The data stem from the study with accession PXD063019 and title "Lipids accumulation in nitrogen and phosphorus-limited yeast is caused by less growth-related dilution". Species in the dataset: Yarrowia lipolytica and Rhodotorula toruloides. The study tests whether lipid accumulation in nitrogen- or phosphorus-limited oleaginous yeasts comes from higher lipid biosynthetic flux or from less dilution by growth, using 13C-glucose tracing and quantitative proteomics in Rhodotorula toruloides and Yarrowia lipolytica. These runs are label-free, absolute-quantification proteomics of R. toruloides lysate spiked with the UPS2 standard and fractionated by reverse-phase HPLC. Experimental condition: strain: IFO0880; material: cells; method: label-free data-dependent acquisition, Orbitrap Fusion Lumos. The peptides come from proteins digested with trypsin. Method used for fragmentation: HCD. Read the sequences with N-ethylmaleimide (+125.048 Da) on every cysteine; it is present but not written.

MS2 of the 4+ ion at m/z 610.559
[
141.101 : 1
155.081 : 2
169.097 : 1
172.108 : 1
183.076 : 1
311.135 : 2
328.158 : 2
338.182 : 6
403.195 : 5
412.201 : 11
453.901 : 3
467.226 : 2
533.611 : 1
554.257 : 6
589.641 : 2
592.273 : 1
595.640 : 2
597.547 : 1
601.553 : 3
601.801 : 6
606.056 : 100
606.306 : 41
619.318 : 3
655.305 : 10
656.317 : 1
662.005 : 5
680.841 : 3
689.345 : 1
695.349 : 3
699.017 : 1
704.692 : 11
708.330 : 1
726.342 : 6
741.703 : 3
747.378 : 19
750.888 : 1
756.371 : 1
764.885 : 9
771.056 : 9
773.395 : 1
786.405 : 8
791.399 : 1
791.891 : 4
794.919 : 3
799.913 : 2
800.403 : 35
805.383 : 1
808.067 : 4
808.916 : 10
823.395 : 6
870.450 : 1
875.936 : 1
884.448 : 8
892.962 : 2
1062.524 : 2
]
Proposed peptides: {"QAQQQAPSRRPEPAAPATSEYR": "secure"}
Molecular formula: C102H163N35O35
Bonds covered: 13 of 21
Protein: BY PROTMAP: gi|342320655|gb|EGU12594.1| putative ER organization and biogenesis-related protein [Rhodotorula glutinis ATCC 204091] (FGENESH: predicted gene_1.169, A0A0K3C648)
Annotated peaks:
[
141.101 : 1 [internal-AP-CO]
155.081 : 2 [?]
169.097 : 1 [internal-AP]
172.108 : 1 [a2]
183.076 : 1 [b2-NH3]
311.135 : 2 [b3-NH3]
328.158 : 2 [b3]
338.182 : 6 [y2]
403.195 : 5 [y7-H2O²⁺]
412.201 : 11 [y7²⁺]
453.901 : 3 [?]
467.226 : 2 [y3]
533.611 : 1 [?]
554.257 : 6 [y4]
589.641 : 2 [?]
592.273 : 1 [?]
595.640 : 2 [b17³⁺]
597.547 : 1 [?]
601.553 : 3 [?]
601.801 : 6 [?]
606.056 : 100 [precursor-H2O⁴⁺]
606.306 : 41 [precursor-NH3⁴⁺]
619.318 : 3 [y17³⁺]
655.305 : 10 [?]
656.317 : 1 [?]
662.005 : 5 [y18³⁺]
680.841 : 3 [b12-NH3²⁺]
689.345 : 1 [?]
695.349 : 3 [?]
699.017 : 1 [?]
704.692 : 11 [y19³⁺]
708.330 : 1 [y6-H2O]
726.342 : 6 [y6]
741.703 : 3 [?]
747.378 : 19 [y20³⁺]
750.888 : 1 [?]
756.371 : 1 [?]
764.885 : 9 [b14-NH3²⁺]
771.056 : 9 [y21³⁺]
773.395 : 1 [b14²⁺]
786.405 : 8 [?]
791.399 : 1 [?]
791.891 : 4 [?]
794.919 : 3 [?]
799.913 : 2 [b15-H2O²⁺]
800.403 : 35 [b15-NH3²⁺]
805.383 : 1 [y7-H2O]
808.067 : 4 [?]
808.916 : 10 [b15²⁺]
823.395 : 6 [y7]
870.450 : 1 [?]
875.936 : 1 [?]
884.448 : 8 [b17-NH3²⁺]
892.962 : 2 [b17²⁺]
1062.524 : 2 [y10]
]